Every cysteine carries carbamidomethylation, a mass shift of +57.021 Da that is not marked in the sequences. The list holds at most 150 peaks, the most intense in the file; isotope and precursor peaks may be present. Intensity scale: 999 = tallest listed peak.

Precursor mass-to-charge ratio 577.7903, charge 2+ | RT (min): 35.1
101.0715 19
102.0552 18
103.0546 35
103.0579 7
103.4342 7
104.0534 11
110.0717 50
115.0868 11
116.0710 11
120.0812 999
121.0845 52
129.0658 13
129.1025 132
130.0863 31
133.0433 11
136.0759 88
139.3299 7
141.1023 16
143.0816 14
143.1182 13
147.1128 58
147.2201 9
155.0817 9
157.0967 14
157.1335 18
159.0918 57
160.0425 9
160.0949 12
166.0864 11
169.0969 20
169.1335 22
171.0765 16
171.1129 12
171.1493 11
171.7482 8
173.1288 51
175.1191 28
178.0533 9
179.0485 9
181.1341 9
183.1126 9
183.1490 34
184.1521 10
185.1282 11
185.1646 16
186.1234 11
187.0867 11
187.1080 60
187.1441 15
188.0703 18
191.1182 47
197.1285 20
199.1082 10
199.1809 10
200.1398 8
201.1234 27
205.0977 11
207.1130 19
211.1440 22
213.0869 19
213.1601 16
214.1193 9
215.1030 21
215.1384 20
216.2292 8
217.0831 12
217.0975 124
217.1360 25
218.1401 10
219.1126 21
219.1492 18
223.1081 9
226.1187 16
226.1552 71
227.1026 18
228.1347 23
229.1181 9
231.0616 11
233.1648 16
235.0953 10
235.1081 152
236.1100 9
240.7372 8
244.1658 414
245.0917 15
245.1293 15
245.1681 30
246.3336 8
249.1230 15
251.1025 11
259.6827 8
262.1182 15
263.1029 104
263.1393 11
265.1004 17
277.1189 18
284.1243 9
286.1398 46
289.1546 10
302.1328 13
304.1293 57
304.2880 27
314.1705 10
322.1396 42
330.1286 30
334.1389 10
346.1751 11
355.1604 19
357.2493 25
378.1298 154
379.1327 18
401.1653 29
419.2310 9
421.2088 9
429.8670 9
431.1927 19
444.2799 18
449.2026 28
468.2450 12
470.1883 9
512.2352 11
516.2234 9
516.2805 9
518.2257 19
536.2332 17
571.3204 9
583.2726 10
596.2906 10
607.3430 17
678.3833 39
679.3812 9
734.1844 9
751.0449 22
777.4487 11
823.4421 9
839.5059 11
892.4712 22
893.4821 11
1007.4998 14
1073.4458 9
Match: FDDVAYSIPK [0.99]
Mods: none | Elemental formula: C54H79N11O17 | Calculated mass: 1153.5655 Da | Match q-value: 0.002 | Precursor neutral mass: 1153.566 Da | Peptide ends: one end was not made by the enzyme | Residues the ladder does not order: none
Identified fragments: y1 at 147.11, y2 at 244.17, y3 at 357.25, y4 at 444.28, y5 at 607.34, y6 at 678.38, y7 at 777.45, y8 at 892.47, y9 at 1007.50, b2 at 263.10, b3 at 378.13, y1-H2O at 129.10, y1-NH3 at 130.09, y2-H2O at 226.16, b2-H2O at 245.09, a2 at 235.11, int(VA-CO) at 143.12, int(VA) at 171.11, int(SI-CO) at 173.13, int(SI-H2O) at 183.11, int(IP-CO) at 183.15, int(DV-CO) at 187.11, int(SI) at 201.12, int(IP) at 211.14, int(DV) at 215.10, int(YS-CO) at 223.11, int(DD) at 231.06, int(YS) at 251.10, int(DVA) at 286.14, int(AYS-H2O) at 304.13, int(AYS) at 322.14, int(DDV) at 330.13, int(DDVA) at 401.17, int(VAYS) at 421.21, int(DVAY) at 449.20, imm F at 120.08, imm Y at 136.08, imm F 13C at 121.08, int(IP-CO) 13C at 184.15, a2 13C at 236.11, y2 13C at 245.17, b3 13C at 379.13, y6 13C at 679.38, y8 13C at 893.48

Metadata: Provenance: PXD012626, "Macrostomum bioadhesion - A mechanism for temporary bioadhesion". Taxonomy: Macrostomum lignano. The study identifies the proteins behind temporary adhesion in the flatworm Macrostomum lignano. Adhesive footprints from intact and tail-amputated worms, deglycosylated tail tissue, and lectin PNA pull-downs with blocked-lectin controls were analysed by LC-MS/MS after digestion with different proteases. Sample conditions: strain: DV1. The digestion used trypsin. The peptide ions were fragmented by HCD; the mass spectrometer was Q Exactive.